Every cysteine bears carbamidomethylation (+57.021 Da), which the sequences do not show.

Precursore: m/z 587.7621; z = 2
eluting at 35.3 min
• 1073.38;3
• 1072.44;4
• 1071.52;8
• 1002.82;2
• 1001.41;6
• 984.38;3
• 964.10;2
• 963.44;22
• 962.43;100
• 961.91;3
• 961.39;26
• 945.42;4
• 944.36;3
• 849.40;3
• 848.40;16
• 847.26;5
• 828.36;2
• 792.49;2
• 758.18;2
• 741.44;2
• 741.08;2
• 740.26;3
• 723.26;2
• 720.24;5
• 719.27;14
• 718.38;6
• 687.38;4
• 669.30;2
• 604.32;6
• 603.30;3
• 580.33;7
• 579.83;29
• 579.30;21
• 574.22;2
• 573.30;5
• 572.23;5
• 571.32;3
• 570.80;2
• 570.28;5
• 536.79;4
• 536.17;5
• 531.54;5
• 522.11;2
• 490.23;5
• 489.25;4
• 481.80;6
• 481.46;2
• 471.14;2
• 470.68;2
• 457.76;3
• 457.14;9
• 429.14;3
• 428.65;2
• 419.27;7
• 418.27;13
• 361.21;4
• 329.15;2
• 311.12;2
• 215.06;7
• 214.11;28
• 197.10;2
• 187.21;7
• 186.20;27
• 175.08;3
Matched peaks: y1 175.08; y2 361.21; y3 418.27; y4 489.25; y5 603.30; y6 718.38; y7 847.26; y8 961.39; b2 214.11; b4 457.14; b5 572.23; y8-NH3 944.36; b2-NH3 197.10; b3-NH3 311.12; b7-NH3 740.26; a2 186.20; a4 429.14
Assignment: NVNEDNAGWR
Certainty: 0.99
Not ruled out: none
Modifications: none
Formula: C48H71N17O18
Monoisotopic mass: 1173.5163 Da
Error: -5.7 ppm
Intensity explained: 29%
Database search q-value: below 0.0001
Measured neutral mass: 1173.510 Da
Order not shown by the fragments: N1-V2

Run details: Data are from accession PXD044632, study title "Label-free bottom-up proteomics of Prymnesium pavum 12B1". The sample was taken from Prymnesium parvum. Sample conditions: strain: 12B1; material: lyophilized cell pellet; extract: tryptic peptides (urea/SDS lysate). The digestion used trypsin. Fragmentation was carried out by CID, with Orbitrap Fusion as the instrument. Fragments were measured at unit resolution, so match them within 0.5 m/z.